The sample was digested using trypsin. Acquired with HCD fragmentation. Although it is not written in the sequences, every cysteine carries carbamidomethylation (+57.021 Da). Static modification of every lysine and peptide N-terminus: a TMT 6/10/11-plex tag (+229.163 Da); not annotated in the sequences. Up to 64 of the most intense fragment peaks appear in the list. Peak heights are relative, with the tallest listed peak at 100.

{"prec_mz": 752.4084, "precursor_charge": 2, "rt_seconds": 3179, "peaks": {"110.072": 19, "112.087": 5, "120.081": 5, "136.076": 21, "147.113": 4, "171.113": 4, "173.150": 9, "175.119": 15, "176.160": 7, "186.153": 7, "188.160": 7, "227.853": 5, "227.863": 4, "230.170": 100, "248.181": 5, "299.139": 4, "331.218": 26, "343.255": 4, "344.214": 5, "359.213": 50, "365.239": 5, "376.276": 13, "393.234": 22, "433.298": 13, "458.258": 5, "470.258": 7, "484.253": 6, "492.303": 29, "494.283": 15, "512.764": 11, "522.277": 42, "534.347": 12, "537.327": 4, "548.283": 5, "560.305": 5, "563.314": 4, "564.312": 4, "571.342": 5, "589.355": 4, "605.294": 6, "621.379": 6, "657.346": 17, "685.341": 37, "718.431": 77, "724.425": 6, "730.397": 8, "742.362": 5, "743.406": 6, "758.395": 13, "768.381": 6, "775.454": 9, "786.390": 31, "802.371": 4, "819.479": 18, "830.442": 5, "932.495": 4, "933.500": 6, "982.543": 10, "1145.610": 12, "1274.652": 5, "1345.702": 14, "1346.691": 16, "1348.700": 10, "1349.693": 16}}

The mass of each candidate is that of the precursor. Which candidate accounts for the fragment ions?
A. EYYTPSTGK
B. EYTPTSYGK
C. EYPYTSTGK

Final answer: A, EYYTPSTGK. Counting the matched b and y ions gives 12 for A, 6 for B and 8 for C.

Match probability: 99%
Peak identities:
230.17: cleaved tag
718.43: y5
359.21: b1
522.28: b2
685.34: b3
786.39: b4
331.22: a1
136.08: immonium Y
819.48: y6
657.35: a3
494.28: a2
758.40: a4
376.28: y1
433.30: y2
1145.61: y8
534.35: y3
982.54: y7
621.38: y4
743.41: p-18^2
768.38: b4-18